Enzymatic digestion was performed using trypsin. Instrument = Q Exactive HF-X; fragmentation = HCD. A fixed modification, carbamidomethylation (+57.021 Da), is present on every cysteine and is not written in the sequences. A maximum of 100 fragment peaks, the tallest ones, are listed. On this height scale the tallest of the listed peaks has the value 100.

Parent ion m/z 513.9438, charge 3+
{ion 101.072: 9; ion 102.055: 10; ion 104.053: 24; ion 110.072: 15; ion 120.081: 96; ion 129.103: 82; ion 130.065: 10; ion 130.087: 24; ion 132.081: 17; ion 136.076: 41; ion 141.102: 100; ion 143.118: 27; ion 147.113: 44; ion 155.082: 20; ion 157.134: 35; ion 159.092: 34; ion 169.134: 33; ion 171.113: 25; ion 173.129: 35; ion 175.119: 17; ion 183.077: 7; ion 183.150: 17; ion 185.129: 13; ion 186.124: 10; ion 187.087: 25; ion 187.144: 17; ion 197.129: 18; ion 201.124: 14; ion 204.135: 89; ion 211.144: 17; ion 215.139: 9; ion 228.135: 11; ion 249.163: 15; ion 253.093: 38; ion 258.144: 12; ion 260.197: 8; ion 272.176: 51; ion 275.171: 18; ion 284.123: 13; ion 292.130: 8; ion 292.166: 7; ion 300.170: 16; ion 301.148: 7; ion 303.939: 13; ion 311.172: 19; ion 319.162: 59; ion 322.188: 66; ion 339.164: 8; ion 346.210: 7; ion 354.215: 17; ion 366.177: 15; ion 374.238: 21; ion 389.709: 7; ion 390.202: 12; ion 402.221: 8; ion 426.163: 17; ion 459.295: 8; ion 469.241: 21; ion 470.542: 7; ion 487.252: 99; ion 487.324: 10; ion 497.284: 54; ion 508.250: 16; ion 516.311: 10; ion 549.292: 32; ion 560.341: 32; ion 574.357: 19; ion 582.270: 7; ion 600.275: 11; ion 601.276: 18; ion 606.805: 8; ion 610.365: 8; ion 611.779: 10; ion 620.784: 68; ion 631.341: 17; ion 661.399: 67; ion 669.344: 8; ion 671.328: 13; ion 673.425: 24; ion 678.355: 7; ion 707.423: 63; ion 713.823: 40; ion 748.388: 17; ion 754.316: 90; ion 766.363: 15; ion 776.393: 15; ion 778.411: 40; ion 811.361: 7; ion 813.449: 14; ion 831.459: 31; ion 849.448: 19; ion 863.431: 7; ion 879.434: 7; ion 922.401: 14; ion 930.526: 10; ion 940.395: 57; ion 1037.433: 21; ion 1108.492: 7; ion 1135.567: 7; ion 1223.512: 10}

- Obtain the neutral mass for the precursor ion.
  Applying (m/z − 1.00728) × 3 yields 1538.810 Da.

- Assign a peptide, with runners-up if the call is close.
  #1 LYKLDDMSSIVQK	very high, 99%

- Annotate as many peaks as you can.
  y1 147.113 | y2 275.171 | y3 374.238 | y4 487.324 | y5 574.357 | y10 1135.567 | b6 748.388 | b7 879.434 | y1-H2O 129.103 | y1-NH3 130.087 | y2-NH3 258.144 | a2 249.163 | imm. Q 101.072 | imm. M 104.053 | imm. Y 136.076

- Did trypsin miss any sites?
  1 skipped, after K3.